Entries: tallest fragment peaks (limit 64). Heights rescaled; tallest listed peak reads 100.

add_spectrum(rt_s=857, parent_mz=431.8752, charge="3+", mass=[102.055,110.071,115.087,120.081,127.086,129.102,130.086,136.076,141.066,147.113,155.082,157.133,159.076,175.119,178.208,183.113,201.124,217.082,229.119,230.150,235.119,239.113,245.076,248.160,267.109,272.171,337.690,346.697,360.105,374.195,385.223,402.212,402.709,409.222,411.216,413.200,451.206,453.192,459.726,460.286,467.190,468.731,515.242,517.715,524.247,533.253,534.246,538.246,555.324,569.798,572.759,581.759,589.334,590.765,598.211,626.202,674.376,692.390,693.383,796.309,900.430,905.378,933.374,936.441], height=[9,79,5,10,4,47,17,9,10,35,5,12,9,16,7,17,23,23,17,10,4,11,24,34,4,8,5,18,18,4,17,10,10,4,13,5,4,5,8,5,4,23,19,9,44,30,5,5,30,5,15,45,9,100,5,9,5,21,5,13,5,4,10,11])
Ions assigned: [(102.055, "imm(E)"), (110.071, "imm(H)"), (129.102, "y_1-H2O"), (130.086, "y_1-NH3"), (147.113, "y_1"), (201.124, "a_2"), (217.082, "int DE-CO"), (229.119, "b_2"), (230.150, "y_2-H2O"), (239.113, "int HT"), (245.076, "int DE"), (248.160, "y_2"), (267.109, "int EH"), (337.690, "y_6-H2O(2+)"), (346.697, "y_6(2+)"), (360.105, "int DED"), (385.223, "y_3"), (402.212, "y_7-H2O(2+)"), (402.709, "y_7-NH3(2+)"), (409.222, "int GLHT"), (411.216, "y_7(2+)"), (459.726, "y_8-H2O(2+)"), (468.731, "y_8(2+)"), (524.247, "y_9-H2O(2+)"), (533.253, "y_9(2+)"), (555.324, "y_5"), (581.759, "y_10-H2O(2+)"), (590.765, "y_10(2+)"), (674.376, "y_6-H2O"), (692.390, "y_6"), (693.383, "y_6 M+1"), (796.309, "b_7"), (936.441, "y_8")]
Sequences that fit:
- LDEDEHGLHTK - firm
Mods: none; Precursor error: +3.1 ppm; Share of listed intensity explained: 76%; Backbone bonds with an ion: 10 of 10; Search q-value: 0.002; Observed mass: 1292.604 Da; Residues whose order the peaks leave open: none

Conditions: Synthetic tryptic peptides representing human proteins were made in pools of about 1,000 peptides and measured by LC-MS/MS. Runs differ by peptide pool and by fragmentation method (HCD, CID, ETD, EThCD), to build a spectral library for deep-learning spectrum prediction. Sample details: run type: standard; material: synthetic tryptic peptide pool. The instrument in this experiment was Orbitrap Fusion ETD; ions were fragmented by HCD. Source: synthetic peptides.